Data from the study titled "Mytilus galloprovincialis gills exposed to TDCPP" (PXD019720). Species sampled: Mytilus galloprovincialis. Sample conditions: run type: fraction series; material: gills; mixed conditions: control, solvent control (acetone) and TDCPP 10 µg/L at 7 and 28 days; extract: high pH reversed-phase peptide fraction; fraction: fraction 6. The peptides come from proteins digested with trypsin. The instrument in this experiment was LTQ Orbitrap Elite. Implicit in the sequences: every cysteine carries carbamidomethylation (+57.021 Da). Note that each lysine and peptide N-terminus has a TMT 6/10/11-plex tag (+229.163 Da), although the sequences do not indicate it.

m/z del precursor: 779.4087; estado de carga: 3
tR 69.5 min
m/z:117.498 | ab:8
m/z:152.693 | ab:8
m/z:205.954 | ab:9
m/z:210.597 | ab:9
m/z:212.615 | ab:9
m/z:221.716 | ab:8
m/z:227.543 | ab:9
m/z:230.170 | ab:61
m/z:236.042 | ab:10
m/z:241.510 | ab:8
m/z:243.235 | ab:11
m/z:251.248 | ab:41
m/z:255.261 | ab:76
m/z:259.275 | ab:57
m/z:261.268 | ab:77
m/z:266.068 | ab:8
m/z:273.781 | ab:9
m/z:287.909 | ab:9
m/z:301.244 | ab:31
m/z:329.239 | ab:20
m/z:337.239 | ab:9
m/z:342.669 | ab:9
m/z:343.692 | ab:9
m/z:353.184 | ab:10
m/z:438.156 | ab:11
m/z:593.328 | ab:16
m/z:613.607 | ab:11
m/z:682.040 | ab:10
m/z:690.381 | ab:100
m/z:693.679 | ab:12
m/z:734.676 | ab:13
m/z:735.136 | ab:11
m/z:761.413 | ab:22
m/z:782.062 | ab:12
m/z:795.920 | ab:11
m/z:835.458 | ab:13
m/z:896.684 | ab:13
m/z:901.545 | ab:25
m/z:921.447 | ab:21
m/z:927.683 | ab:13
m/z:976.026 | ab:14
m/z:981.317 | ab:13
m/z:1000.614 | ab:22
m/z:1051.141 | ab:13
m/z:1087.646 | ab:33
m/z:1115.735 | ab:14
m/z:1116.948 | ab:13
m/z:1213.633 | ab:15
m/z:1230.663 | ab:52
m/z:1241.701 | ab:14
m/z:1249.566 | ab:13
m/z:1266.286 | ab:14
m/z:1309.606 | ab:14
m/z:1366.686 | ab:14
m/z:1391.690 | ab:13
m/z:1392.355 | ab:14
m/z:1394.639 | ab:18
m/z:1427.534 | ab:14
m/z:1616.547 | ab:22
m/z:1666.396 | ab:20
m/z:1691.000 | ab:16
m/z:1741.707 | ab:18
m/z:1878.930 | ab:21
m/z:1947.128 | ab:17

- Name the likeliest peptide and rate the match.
  KGEQVSPACCAPGKC
Chance of being right: 99%

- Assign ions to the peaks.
  593.328 = y3; 690.381 = y4; 761.413 = y5; 921.447 = y6; 1249.566 = y9; 901.545 = b4; 1000.614 = b5; 1087.646 = b6; 230.170 = whole tag

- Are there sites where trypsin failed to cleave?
  After K1 and K14; 2 in total.